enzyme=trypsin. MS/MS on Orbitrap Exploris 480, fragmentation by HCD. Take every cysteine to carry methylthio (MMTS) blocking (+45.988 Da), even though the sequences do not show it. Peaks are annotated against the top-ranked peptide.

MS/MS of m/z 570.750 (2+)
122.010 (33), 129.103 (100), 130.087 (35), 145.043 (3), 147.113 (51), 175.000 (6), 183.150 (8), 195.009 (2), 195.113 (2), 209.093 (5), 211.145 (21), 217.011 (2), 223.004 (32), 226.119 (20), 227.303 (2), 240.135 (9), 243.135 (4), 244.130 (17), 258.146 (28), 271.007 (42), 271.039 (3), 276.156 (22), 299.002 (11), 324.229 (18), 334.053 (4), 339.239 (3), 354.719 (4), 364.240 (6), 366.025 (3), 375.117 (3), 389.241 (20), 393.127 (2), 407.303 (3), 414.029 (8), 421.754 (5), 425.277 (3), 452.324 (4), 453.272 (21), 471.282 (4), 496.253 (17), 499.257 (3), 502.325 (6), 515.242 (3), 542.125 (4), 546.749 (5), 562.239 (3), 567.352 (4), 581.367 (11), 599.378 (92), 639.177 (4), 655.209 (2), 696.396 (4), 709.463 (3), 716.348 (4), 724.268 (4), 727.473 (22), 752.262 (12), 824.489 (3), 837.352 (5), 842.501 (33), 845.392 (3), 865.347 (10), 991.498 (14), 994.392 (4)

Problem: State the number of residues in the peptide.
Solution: 9 amino acid residues.

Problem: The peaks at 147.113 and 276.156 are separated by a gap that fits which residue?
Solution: Observed 129.043, residue mass 129.043, matched to glutamate (E).

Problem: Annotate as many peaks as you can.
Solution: 147.11: y1; 276.16: y2; 389.24: y3; 502.33: y4; 599.38: y5; 727.47: y6; 364.24: y6(2+); 842.50: y7; 421.75: y7(2+); 991.50: y8; 496.25: y8(2+); 299.00: b2; 414.03: b3; 542.13: b4; 639.18: b5; 752.26: b6; 865.35: b7; 994.39: b8; 129.10: y1-18; 130.09: y1-17; 258.15: y2-18; 581.37: y5-18; 709.46: y6-18; 824.49: y7-18; 122.01: a1; 271.01: a2; 724.27: a6; 837.35: a7; 562.24: precursor-17(2+); 183.15: int PL-28; 211.15: int PL; 243.14: int LE; 244.13: int DK; 324.23: int PLL; 339.24: int KPL; 393.13: int CDK; 452.32: int KPLL; 453.27: int PLLE

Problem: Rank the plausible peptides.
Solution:
  CCDKPLLEK (prob. 99%)

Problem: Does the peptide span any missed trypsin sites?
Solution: Missed cleavages: none.

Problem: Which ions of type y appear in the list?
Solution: y1, y2, y3, y4, y5, y6, y7 and y8.

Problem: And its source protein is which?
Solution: Albumin (ALB, P02769, Bos taurus), residues 301 to 309.